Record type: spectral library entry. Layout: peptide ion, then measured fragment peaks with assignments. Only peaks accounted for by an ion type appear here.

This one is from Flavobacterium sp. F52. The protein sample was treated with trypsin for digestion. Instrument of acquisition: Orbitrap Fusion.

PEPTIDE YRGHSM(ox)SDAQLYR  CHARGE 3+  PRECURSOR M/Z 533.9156
peak(257.630, 9) [b4^2+]
peak(292.138, 11) [b5-18^2+]
peak(301.144, 10) [b5^2+]
peak(338.182, 21) [y2]
peak(365.656, 11) [b6-18^2+]
peak(374.663, 22) [b6^2+]
peak(418.176, 15) [b7^2+]
peak(426.710, 6) [y7^2+]
peak(451.266, 36) [y3]
peak(466.686, 14) [b8-18^2+]
peak(475.691, 47) [b8^2+]
peak(486.256, 25) [a4]
peak(511.211, 7) [b9^2+]
peak(512.580, 100) [parent-64^3+]
peak(514.248, 71) [b4]
peak(527.908, 43) [parent-18^3+]
peak(528.242, 62) [parent-17^3+]
peak(543.744, 13) [y9^2+]
peak(562.295, 10) [y4-17]
peak(575.238, 18) [b10^2+]
peak(579.324, 61) [y4]
peak(583.265, 11) [b5-18]
peak(601.283, 17) [b5]
peak(603.270, 7) [y10-18^2+]
peak(633.327, 9) [y5-17]
peak(650.358, 87) [y5]
peak(748.359, 7) [y6-17]
peak(765.383, 52) [y6]
peak(834.404, 10) [y7-18]
peak(852.419, 94) [y7]
peak(999.452, 7) [y8]
peak(1021.407, 7) [b9]
Conf.: 99%

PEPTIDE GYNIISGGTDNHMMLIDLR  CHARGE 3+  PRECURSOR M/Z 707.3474
peak(288.202, 12) [y2]
peak(307.140, 3) [a3]
peak(335.135, 37) [b3]
peak(341.219, 2) [int. NII]
peak(403.226, 3) [y3]
peak(420.225, 13) [a4]
peak(448.218, 33) [b4]
peak(514.773, 3) [y8^2+]
peak(533.306, 2) [a5]
peak(561.303, 7) [b5]
peak(629.401, 4) [y5]
peak(631.309, 4) [b6-17]
peak(648.332, 3) [b6]
peak(701.344, 3) [parent-18^3+]
peak(727.849, 3) [y13-18^2+]
peak(728.347, 3) [y13-18^2+ iso1]
peak(736.852, 20) [y13^2+]
peak(737.352, 29) [y13^2+ iso1]
peak(760.433, 10) [y6]
peak(771.363, 11) [y14-18^2+]
peak(771.854, 9) [y14-17^2+]
peak(780.366, 100) [y14^2+]
peak(827.904, 4) [y15-18^2+]
peak(828.395, 8) [y15-17^2+]
peak(836.909, 88) [y15^2+]
peak(891.476, 5) [y7]
peak(893.450, 18) [y16^2+]
peak(941.473, 2) [y17-18^2+]
peak(950.472, 10) [y17^2+]
Conf.: 99%

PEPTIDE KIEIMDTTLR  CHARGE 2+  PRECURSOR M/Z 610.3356
peak(242.188, 4) [b2]
peak(356.216, 4) [int. IEI]
peak(371.230, 8) [b3]
peak(389.252, 4) [y3]
peak(456.314, 6) [a4]
peak(484.310, 8) [b4]
peak(490.298, 28) [y4]
peak(546.288, 4) [y9^2+]
peak(601.329, 10) [parent-18^2+]
peak(601.825, 35) [parent-17^2+]
peak(605.322, 25) [y5]
peak(615.354, 6) [b5]
peak(730.375, 12) [b6]
peak(736.362, 61) [y6]
peak(849.447, 52) [y7]
peak(978.487, 100) [y8]
peak(1091.571, 33) [y9]
Conf.: 99%

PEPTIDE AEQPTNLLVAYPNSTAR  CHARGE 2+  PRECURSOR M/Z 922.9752
peak(313.147, 4) [int. PTN]
peak(329.149, 9) [b3]
peak(527.248, 3) [b5]
peak(539.318, 4) [int. PTNLL]
peak(641.286, 4) [b6]
peak(645.328, 100) [y6]
peak(737.340, 9) [b7-17]
peak(754.371, 20) [b7]
peak(758.906, 35) [y14^2+]
peak(759.409, 59) [y14^2+ iso1]
peak(808.396, 26) [y7]
peak(813.923, 6) [y15-18^2+]
peak(814.432, 9) [y15-17^2+]
peak(822.937, 23) [y15^2+]
peak(850.419, 5) [b8-17]
peak(867.459, 15) [b8]
peak(879.431, 42) [y8]
peak(887.458, 3) [y16^2+]
peak(914.466, 9) [parent-17^2+]
peak(966.525, 12) [b9]
peak(978.503, 23) [y9]
peak(1037.559, 8) [b10]
peak(1091.575, 11) [y10]
peak(1200.625, 8) [b11]
Conf.: 99%